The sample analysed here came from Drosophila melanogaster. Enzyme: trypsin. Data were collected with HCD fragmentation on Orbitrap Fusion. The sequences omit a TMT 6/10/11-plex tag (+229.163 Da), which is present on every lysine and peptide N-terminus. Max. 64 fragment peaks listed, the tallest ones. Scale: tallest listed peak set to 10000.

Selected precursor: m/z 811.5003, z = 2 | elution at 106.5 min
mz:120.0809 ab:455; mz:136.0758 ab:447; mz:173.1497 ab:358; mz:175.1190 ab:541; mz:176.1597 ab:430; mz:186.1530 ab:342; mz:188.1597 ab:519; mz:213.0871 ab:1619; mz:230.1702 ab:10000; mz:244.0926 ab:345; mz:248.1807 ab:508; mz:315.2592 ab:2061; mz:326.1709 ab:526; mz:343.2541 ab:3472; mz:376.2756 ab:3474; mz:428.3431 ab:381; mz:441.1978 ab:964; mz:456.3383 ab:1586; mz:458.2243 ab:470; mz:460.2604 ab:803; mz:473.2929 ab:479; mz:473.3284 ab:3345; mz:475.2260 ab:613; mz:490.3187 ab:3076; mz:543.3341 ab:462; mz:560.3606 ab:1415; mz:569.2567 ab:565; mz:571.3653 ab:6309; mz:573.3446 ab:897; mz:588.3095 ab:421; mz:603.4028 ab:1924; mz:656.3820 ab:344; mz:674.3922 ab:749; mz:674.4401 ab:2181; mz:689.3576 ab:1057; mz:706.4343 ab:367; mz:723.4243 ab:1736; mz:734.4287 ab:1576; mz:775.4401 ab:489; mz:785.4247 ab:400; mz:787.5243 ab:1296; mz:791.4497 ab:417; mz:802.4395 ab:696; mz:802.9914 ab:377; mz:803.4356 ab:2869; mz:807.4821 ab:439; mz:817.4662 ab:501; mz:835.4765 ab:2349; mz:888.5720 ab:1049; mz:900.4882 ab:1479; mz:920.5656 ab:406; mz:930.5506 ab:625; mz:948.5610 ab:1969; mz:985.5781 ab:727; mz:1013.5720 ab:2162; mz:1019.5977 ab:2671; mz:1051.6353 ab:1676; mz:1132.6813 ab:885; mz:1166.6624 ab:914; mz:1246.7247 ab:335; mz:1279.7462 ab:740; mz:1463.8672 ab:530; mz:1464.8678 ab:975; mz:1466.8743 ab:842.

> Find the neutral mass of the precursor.
Computed: 1620.986 Da. Method: (m/z − 1.00728) × 2.

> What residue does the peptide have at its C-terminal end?
That is lysine (K).

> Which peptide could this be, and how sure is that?
LLDYTLAINK
P(correct): 99%

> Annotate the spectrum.
m/z 136.0758: imm. Y
m/z 230.1702: tag ion
m/z 315.2592: a1
m/z 343.2541: b1
m/z 376.2756: y1
m/z 428.3431: a2
m/z 456.3383: b2
m/z 473.2929: y2-NH3
m/z 490.3187: y2
m/z 571.3653: b3
m/z 603.4028: y3
m/z 674.4401: y4
m/z 706.4343: a4
m/z 734.4287: b4
m/z 787.5243: y5
m/z 802.9914: p-NH3++
m/z 807.4821: a5
m/z 817.4662: b5-H2O
m/z 835.4765: b5
m/z 888.5720: y6
m/z 920.5656: a6
m/z 930.5506: b6-H2O
m/z 948.5610: b6
m/z 1019.5977: b7
m/z 1051.6353: y7
m/z 1132.6813: b8
m/z 1166.6624: y8
m/z 1246.7247: b9
m/z 1279.7462: y9

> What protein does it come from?
FI01414p (Mtr3, Q9VW53), residues 253 to 262.

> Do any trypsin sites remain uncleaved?
None.

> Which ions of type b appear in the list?
b1, b2, b3, b4, b5, b6, b7, b8 and b9.